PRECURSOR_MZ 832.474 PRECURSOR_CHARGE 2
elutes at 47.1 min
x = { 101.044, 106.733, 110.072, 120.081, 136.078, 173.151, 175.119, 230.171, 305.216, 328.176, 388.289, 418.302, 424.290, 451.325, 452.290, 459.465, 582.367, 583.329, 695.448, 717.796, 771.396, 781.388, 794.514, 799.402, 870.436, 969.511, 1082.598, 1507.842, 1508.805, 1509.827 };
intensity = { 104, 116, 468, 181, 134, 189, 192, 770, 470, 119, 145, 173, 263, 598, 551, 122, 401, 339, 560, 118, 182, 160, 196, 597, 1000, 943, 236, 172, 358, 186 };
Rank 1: (tmtpro)-FMSEAVIMK(tmtpro)
Probability correct: 99%
Calculated monoisotopic mass: 1662.9334 Da
Explained intensity: 65%
Measured neutral mass: 1662.933 Da
Order not fixed by the main ion series: S3-E4
Ions assigned: 120.081 immonium F; 305.216 cleaved tag; 424.290 a1; 451.325 y1; 452.290 b1; 582.367 y2; 583.329 b2; 695.448 y3; 781.388 b4-H2O; 794.514 y4; 799.402 b4; 870.436 b5; 969.511 b6; 1082.598 b7

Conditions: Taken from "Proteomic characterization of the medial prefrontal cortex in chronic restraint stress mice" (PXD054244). Organism of origin: Mus musculus. Sample conditions: material: medial prefrontal cortex. Enzyme: trypsin. Instrument used: Orbitrap Fusion Lumos.